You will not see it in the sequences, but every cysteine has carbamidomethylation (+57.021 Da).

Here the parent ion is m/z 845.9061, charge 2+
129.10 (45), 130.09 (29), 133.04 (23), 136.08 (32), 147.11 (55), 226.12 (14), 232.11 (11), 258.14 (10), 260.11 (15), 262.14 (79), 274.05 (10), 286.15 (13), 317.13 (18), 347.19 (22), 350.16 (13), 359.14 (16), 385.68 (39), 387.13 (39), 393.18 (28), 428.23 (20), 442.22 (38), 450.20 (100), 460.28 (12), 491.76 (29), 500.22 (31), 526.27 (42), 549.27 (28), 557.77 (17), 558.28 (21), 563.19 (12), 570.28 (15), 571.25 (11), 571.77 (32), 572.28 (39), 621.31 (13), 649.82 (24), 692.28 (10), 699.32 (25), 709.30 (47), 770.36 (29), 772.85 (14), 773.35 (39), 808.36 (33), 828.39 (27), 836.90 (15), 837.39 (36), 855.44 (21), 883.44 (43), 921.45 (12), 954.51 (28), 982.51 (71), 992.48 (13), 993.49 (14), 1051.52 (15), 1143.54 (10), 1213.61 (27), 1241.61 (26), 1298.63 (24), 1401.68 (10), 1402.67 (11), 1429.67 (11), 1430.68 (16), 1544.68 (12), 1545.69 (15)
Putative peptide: REFHEAIVCVGMDK
Confidence: firm, 99%
Close rivals: none found
Mods: only the fixed ones | Calculated monoisotopic mass: 1689.7967 Da | Precursor mass error: +0.6 ppm | Share of listed intensity explained: 72% | From protein: Lipocalin/cytosolic fatty-acid binding domain-containing protein (LOC100050100, A0A9L0RPN5) | Protein positions: 157-170 | Specificity: one end was not made by the enzyme
Fragment annotation: y1 +K at 147.11, y2 +D at 262.14, y3 +M at 393.18, y4 +G at 450.20, y5 +V at 549.27, y6 +C at 709.30, y7 +V at 808.36, y8 +I at 921.45, y9 +A at 992.48, b2 +RE at 286.15, b4 +FH at 570.28, b5 +E at 699.32, b6 +A at 770.36, b7 +I at 883.44, b7^2 at 442.22, b8 +V at 982.51, b8^2 at 491.76, b9^2 +C at 571.77, b10 +V at 1241.61, b10^2 at 621.31, b11 +G at 1298.63, b11^2 at 649.82, b12 +M at 1429.67, b13 +D at 1544.68, b13^2 at 772.85, y1-H2O at 129.10, y1-NH3 at 130.09, y6-NH3 at 692.28, a7 at 855.44, a8 at 954.51, a10 at 1213.61, a12 at 1401.68, precursor-H2O^2 at 836.90, precursor-NH3^2 at 837.39, VC-CO internal at 232.11, VC internal at 260.11, CVG internal at 317.13, imm C(cam) at 133.04, b9^2 isotope at 572.28, y9 isotope at 993.49, a12 isotope at 1402.67, b12 isotope at 1430.68, b13 isotope at 1545.69

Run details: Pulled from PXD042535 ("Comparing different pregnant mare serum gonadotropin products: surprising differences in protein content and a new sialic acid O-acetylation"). Sample from Equus caballus. The study compares the protein composition and the site-specific N-glycosylation of four commercial pregnant mare serum gonadotropin (equine chorionic gonadotropin) products by proteomics. Each product is one run, analysed for protein identification and glycopeptides. Experimental condition: material: pregnant mare serum gonadotropin product; product: company D. Proteins were digested with trypsin. MS/MS acquired on Q Exactive.